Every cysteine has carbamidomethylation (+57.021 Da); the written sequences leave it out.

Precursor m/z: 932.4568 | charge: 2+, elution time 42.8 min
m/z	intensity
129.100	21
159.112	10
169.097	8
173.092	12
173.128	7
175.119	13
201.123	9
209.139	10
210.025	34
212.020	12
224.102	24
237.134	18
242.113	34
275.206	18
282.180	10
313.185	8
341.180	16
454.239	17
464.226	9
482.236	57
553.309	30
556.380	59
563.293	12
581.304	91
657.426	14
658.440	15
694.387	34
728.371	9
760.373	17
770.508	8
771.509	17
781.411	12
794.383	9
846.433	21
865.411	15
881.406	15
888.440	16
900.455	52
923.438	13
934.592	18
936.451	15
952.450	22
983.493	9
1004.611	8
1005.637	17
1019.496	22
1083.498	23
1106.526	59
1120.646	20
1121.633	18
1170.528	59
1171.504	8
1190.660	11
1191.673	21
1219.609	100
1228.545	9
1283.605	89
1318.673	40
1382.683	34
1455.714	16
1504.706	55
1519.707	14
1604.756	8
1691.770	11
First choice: STGVHVLSMAASGSSGM[Oxidation]LR
Posterior probability: 0.70
Not ruled out: STGVHVLSM[Oxidation]AASGSSGMLR [0.20]
Protein match: Fruit body lectin homologue (tap1, Q50IV4)
Protein positions: 37-55
Taxon: Sordaria macrospora
Assigned peaks under the best match: 175.119 [y1+]; 454.239 [a5+]; 464.226 [b5-H2O+]; 482.236 [b5+]; 553.309 [a6+]; 563.293 [b6-H2O+]; 581.304 [b6+]; 694.387 [b7+]; 728.371 [y15-CH4SO++]; 760.373 [y15++]; 781.411 [b8+]; 881.406 [y9+]; 900.455 [precursor-CH4SO++]; 923.438 [precursor-H2O++]; 952.450 [y10+]; 983.493 [b10+]; 1019.496 [y11-CH4SO+]; 1083.498 [y11+]; 1106.526 [y12-CH4SO+]; 1170.528 [y12+]; 1219.609 [y13-CH4SO+]; 1283.605 [y13+]; 1318.673 [y14-CH4SO+]; 1382.683 [y14+]; 1519.707 [y15+]

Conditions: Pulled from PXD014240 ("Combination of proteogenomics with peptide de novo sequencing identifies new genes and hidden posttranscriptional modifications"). Material from Sordaria macrospora was analysed. Conditions of this sample: strain: R19027 (wild type); genotype: wild type; genome: PRJNA391581; material: mycelium; time: 7 days; medium: BMM liquid medium; method: trypsin digestion, pH 8. Digestion of the proteins employed trypsin.